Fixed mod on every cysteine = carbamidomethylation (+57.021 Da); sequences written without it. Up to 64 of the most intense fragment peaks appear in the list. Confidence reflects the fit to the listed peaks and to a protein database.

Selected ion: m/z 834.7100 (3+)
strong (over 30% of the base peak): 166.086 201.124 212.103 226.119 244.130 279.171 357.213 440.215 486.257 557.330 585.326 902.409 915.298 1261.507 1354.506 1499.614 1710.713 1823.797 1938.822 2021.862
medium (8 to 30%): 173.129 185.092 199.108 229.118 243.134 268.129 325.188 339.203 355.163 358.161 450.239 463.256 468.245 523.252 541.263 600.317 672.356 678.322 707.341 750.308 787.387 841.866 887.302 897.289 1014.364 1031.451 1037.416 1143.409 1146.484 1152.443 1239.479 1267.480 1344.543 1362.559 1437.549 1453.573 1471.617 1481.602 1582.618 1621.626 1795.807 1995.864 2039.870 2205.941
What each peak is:
- 166.086: y_1 +F
- 279.171: y_2 +L
- 463.256: y_4 +PS
- 244.130: b_2 +KD
- 357.213: b_3 +I
- 486.257: b_4 +E
- 585.326: b_5 +V
- 672.356: b_6 +S
- 787.387: b_7 +D
- 902.409: b_8 +D
- 1031.451: b_9 +E
- 1146.484: b_10 +D
- 1261.507: b_11 +D
- 1362.559: b_12 +T
- 1499.614: b_13 +H
- 750.308: b_13²⁺
- 1710.713: b_15 +PN
- 1823.797: b_16 +I
- 1938.822: b_17 +D
- 2039.870: b_18 +T
- 226.119: b_2-H2O
- 339.203: b_3-H2O
- 468.245: b_4-H2O
- 1344.543: b_12-H2O
- 1481.602: b_13-H2O
- 2021.862: b_18-H2O
- 2205.941: b_20-H2O
- 557.330: a_5
- 1471.617: a_13
- 1795.807: a_16
- 173.129: internal-SL-CO
- 185.092: internal-PS
- 199.108: internal-TP
- 201.124: internal-SL
- 212.103: internal-PN
- 229.118: internal-DI
- 243.134: internal-IE
- 325.188: internal-PNI
- 358.161: internal-DIE
- 440.215: internal-PNID
- 541.263: internal-PNIDT
Match: KDIEVSDDEDDTHPNIDTPSLF (high, 98%)
Modified residues: none; Calculated monoisotopic mass: 2501.1082 Da; Share of listed intensity explained: 77%; Backbone bonds with an ion: 18 of 21; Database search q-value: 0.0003; Order not shown by the fragments: K1-D2, P14-N15, P19-S20

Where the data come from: Species: Caenorhabditis elegans. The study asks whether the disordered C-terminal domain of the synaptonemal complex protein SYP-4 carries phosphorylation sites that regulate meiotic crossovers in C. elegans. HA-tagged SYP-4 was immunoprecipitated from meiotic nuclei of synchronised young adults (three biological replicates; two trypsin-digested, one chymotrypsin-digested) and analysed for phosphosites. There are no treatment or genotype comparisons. Sample details: strain: syp-4::ha(ie29); gfp::cosa-1(meIs8); genotype: HA-tagged SYP-4, GFP-tagged COSA-1; material: meiotic nuclei from germline; time: young adult (48 hours after L1); medium: peptone-enriched nematode growth medium with E. coli OP50; treatment: bait: anti-HA antibody (SYP-4::HA); extract: anti-HA immunoprecipitation, in-gel digestion. The protein sample was treated with chymotrypsin for digestion.